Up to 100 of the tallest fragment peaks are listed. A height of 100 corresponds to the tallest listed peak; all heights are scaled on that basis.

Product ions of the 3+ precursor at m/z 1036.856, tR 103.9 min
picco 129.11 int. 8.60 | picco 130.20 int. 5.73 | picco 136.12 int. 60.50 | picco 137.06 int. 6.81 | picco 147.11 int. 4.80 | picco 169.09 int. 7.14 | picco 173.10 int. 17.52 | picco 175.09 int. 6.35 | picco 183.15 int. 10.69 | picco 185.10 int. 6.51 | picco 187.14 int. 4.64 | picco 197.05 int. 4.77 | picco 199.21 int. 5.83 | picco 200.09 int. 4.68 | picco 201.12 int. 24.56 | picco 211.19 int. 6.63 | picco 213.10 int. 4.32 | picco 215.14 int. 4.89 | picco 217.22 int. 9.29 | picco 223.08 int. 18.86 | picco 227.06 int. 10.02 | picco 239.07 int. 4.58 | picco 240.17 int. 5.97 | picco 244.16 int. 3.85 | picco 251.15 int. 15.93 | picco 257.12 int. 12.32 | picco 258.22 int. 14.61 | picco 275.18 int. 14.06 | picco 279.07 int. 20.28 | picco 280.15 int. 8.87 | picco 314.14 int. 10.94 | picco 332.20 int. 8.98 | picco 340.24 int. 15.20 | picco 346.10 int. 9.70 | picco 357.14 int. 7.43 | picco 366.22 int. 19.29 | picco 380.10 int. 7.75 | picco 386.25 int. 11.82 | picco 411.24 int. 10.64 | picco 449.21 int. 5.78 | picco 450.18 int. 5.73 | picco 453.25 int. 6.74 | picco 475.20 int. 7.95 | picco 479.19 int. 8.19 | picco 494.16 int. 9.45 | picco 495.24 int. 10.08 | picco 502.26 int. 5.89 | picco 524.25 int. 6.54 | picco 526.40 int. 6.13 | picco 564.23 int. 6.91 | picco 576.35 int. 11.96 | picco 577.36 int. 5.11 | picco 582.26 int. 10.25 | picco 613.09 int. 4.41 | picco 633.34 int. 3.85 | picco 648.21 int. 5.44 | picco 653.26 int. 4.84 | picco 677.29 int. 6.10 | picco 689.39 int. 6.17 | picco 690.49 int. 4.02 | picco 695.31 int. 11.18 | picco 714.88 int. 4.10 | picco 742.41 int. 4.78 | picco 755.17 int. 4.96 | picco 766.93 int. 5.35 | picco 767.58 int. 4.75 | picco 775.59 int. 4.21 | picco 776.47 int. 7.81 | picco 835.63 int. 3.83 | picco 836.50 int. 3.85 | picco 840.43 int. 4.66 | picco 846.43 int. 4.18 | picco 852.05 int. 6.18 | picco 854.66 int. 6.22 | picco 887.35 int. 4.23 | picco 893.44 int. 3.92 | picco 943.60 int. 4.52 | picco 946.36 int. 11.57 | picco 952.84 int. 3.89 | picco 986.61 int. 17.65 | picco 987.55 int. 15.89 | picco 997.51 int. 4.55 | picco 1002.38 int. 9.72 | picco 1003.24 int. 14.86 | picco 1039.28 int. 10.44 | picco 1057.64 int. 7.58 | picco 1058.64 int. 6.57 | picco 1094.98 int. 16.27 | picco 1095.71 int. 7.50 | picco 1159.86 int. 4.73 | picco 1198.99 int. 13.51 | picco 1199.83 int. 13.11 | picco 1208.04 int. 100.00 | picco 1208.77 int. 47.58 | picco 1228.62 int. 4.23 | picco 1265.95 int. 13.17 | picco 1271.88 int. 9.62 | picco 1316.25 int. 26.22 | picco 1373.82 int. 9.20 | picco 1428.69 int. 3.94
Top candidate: ISYDTDPELALENTRFWAPLSLTAEQK (99%)
PTMs: none
Elemental formula: C140H214N34O46
Theoretical neutral mass: 3107.5451 Da
Matched intensity: 41%
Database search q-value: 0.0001
Protein: F420-dependent glucose-6-phosphate dehydrogenase (fgd, A0QQJ4)
Protein positions: 233-259
Organism: Mycolicibacterium smegmatis
Residues whose order the peaks leave open: I1-S2, Y3-D4, T5-D6, P7-E8, L9-A10, E12-W17, P19-L20, A24-E25
Marked peaks:
y1-H2O	129.11
imm Y	136.12
y1	147.11
a2	173.10
b2-H2O	183.15
b2	201.12
y2-H2O	257.12
y2-NH3	258.22
y2	275.18
b3-H2O	346.10
y3-H2O	386.25
y4	475.20
b4	479.19
y5	576.35
y5+i	577.36
b6-H2O	677.29
y6	689.39
b6	695.31
y7	776.47
a8	893.44
y16^2	946.36
y9	986.61
y17^2	1002.38
y10	1057.64
y19^2	1094.98
y21^2	1208.04

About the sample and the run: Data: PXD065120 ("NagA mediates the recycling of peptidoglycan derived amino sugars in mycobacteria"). organism=Mycolicibacterium smegmatis. Sample conditions: material: whole cells; medium: Middlebrook 7H9; time: mid-exponential phase (OD600 0.8); genotype: wild type. Proteolysis was carried out with trypsin. Instrument = Orbitrap Fusion. Expect fragment mass errors of up to 0.5 m/z.